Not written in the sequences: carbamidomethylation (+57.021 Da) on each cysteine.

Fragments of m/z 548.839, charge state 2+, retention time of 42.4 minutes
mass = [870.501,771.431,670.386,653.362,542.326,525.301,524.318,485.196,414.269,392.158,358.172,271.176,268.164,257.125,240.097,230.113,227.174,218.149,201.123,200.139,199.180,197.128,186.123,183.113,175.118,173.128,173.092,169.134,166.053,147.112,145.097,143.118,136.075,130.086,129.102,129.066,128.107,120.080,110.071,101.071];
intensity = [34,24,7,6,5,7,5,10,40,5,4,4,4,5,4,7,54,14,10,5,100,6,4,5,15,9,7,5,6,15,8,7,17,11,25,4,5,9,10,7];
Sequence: LIVTQQPVAK (0.99)
Elemental formula: C50H89N13O14; Calculated mass: 1095.6652 Da; Bond coverage: 7 of 9; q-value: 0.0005
Ion assignments:
immonium Q	101.07
y1-18	129.10
y1-17	130.09
y1	147.11
int PV-28	169.13
int PV	197.13
a2	199.18
y2-18	200.14
y2-17	201.12
y2	218.15
b2	227.17
int TQ	230.11
int QQ	257.13
int PVA	268.16
int TQQ	358.17
y4	414.27
y5-17	525.30
y5	542.33
y6-17	653.36
y6	670.39
y7	771.43
y8	870.50

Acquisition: Enzyme used for proteolysis: trypsin. Mass spectrometer Q Exactive, fragmentation HCD.